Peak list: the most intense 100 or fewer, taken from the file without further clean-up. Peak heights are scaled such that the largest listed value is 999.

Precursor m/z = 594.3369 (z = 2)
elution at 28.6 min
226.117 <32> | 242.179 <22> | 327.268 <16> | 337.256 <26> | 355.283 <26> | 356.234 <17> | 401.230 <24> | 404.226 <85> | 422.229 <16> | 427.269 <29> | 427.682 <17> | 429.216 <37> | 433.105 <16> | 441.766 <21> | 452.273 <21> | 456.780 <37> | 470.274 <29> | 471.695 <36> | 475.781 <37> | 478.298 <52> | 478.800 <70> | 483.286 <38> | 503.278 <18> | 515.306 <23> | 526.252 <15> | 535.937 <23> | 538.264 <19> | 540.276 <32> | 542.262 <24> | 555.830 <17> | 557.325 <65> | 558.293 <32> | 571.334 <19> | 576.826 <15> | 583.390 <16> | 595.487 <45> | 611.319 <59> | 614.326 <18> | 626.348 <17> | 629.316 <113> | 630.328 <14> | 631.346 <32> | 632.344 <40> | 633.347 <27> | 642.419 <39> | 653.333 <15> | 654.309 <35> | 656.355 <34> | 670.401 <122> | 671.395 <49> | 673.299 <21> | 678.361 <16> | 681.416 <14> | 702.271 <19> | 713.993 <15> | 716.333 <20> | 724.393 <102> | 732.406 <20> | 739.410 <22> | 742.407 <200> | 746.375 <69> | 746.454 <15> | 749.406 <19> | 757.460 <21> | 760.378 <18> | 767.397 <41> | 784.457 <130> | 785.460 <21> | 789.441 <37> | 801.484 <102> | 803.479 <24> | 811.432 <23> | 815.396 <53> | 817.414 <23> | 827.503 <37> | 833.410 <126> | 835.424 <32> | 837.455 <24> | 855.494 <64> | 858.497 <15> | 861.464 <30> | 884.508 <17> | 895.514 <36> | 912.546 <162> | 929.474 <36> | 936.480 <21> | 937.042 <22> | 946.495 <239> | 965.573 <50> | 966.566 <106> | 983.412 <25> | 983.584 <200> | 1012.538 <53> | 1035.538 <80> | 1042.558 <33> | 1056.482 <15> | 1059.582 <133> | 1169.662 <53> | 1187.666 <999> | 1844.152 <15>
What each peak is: 404.226 y3; 631.346 y5; 746.375 y6; 833.410 y7; 946.495 y8; 1059.582 y9; 242.179 b2; 557.325 b5; 670.401 b6; 784.457 b7; 912.546 b8; 456.780 b8(2+); 983.584 b9; 614.326 y5-NH3; 815.396 y7-H2O; 929.474 y8-NH3; 1042.558 y9-NH3; 337.256 b3-H2O; 895.514 b8-NH3; 965.573 b9-H2O; 966.566 b9-NH3; 483.286 b9-H2O(2+); 327.268 a3; 642.419 a6; 1187.666 precursor; 427.269 int(INKA); 671.395 b6 M+1; 785.460 b7 M+1
Sequences that fit: {"KLISDINKAW": "very strong"}
Formula: C55H90N14O15
Theoretical neutral mass: 1186.6710 Da
Precursor error: -9.9 ppm
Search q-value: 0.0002
From protein: Spectrin beta chain, non-erythrocytic 1 (SPTBN1, Q01082)

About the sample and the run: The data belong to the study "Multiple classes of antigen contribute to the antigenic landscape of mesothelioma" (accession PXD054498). The sample material stems from Homo sapiens. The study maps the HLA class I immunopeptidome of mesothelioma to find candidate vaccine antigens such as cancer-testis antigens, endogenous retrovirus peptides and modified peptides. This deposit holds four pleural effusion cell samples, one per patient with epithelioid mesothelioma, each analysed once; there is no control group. The sample: material: pleural effusion cells; clinical group: epithelioid malignant pleural mesothelioma; extract: HLA class I peptides (W6/32 immunoprecipitation). Take into account that no protease digestion was applied to these peptides. The data come from Bruker Daltonics timsTOF series.